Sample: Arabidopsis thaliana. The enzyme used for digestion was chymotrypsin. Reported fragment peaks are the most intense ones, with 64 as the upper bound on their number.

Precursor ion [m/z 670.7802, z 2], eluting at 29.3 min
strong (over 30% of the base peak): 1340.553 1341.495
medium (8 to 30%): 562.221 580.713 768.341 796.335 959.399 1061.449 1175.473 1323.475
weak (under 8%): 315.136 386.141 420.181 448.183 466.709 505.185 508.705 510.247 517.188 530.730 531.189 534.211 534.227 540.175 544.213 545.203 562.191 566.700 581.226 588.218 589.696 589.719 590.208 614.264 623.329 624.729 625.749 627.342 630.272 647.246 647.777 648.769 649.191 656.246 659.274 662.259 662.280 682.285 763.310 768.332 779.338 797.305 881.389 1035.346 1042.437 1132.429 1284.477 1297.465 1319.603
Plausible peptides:
* RC[Carbamidomethyl]MNPHYTDF (firm, 99%)
Modifications: carbamidomethylation on C2
Precursor mass error: +1.5 ppm
Cleavages seen: 7 of 9
Measured neutral mass: 1339.546 Da
Order not shown by the fragments: R1-M3
Labelled peaks:
- 682.285: y5
- 779.338: y6
- 448.183: b3
- 562.221: b4
- 659.274: b5
- 796.335: b6
- 959.399: b7
- 530.730: b8++
- 1175.473: b9
- 544.213: b4-H2O
- 545.203: b4-NH3
- 1042.437: b8-H2O
- 420.181: a3
- 534.227: a4
- 768.341: a6
- 1340.553: parent